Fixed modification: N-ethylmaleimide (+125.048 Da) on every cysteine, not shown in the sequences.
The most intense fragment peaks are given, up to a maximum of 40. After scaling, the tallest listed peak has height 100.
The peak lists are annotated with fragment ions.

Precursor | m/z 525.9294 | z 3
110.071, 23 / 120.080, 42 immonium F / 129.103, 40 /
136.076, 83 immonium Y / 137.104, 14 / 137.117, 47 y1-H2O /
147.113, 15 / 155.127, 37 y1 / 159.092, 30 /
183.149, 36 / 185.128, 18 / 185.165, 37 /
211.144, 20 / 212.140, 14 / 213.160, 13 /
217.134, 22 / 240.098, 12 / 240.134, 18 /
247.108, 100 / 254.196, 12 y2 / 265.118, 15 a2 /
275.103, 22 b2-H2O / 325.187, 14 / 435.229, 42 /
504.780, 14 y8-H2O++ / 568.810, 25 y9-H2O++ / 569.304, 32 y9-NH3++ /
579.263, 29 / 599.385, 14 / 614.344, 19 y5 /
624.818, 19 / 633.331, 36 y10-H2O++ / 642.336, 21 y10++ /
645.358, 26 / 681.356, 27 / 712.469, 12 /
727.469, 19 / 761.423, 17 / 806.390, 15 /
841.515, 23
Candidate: EYEQEK(+8)FTQMVK(+8)
Estimated confidence: fairly high
Theoretical neutral mass: 1574.7621 Da; Share of listed intensity explained: 38%; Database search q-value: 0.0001

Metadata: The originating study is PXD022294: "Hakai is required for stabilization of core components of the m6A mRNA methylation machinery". Sample source (organism): Drosophila melanogaster. The sample: strain: S2R+; material: cells; silac mix: Hakai knockdown (heavy) vs lacZ control knockdown (light), forward. Proteins were subjected to digestion with trypsin. MS2 spectra: HCD, acquired on Q Exactive Plus.